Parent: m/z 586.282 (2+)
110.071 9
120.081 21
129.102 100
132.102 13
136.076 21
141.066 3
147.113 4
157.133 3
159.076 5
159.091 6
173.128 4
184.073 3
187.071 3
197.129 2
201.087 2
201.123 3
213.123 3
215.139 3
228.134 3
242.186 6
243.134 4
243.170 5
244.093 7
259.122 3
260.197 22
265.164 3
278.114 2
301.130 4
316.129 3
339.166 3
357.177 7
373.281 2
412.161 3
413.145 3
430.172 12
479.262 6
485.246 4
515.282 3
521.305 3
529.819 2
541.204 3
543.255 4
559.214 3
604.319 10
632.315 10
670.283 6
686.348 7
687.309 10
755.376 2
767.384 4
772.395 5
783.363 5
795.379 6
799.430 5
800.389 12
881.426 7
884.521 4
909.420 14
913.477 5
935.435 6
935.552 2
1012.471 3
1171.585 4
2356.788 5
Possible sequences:
  REQAFYNML, 99%
Elemental formula: C52H78N14O15S | Monoisotopic mass: 1170.5492 Da | Matched intensity: 25% | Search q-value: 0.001 | From protein: Rho family-interacting cell polarization regulator 1 (RIPOR1, Q6ZS17) | Position in protein: 359-367 | Precursor neutral mass: 1170.549 Da | Order not fixed by the main ion series: R1-A4
Peak identities:
110.071 9 ?
120.081 21 imm. F
129.102 100 ?
132.102 13 y1
136.076 21 imm. Y
141.066 3 ?
147.113 4 ?
157.133 3 ?
159.076 5 ?
159.091 6 ?
173.128 4 ?
184.073 3 ?
187.071 3 ?
197.129 2 ?
201.087 2 ?
201.123 3 ?
213.123 3 ?
215.139 3 ?
228.134 3 ?
242.186 6 ?
243.134 4 ?
243.170 5 ?
244.093 7 ?
259.122 3 ?
260.197 22 ?
265.164 3 ?
278.114 2 ?
301.130 4 ?
316.129 3 ?
339.166 3 ?
357.177 7 ?
373.281 2 ?
412.161 3 ?
413.145 3 ?
430.172 12 ?
479.262 6 ?
485.246 4 b4
515.282 3 ?
521.305 3 ?
529.819 2 ?
541.204 3 ?
543.255 4 ?
559.214 3 ?
604.319 10 a5
632.315 10 b5
670.283 6 y5-NH3
686.348 7 ?
687.309 10 ?
755.376 2 ?
767.384 4 a6
772.395 5 ?
783.363 5 ?
795.379 6 b6
799.430 5 ?
800.389 12 ?
881.426 7 a7
884.521 4 ?
909.420 14 b7
913.477 5 ?
935.435 6 ?
935.552 2 ?
1012.471 3 ?
1171.585 4 ?
2356.788 5 ?
Further peaks fit a co-eluting peptide: KEWNELIKL [z=2] - y2 260.197, y3 373.281, b5 687.309, b6 800.389, b7 913.477

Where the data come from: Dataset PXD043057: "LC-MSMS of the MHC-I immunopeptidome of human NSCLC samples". Sample from Homo sapiens. Sample details: material: lung tumor tissue; clinical group: non-small cell lung carcinoma; extract: MHC class I immunoprecipitation (W6/32), eluted peptides. Peptides analyzed as is, no protease digest. Instrument of acquisition: orbitrap.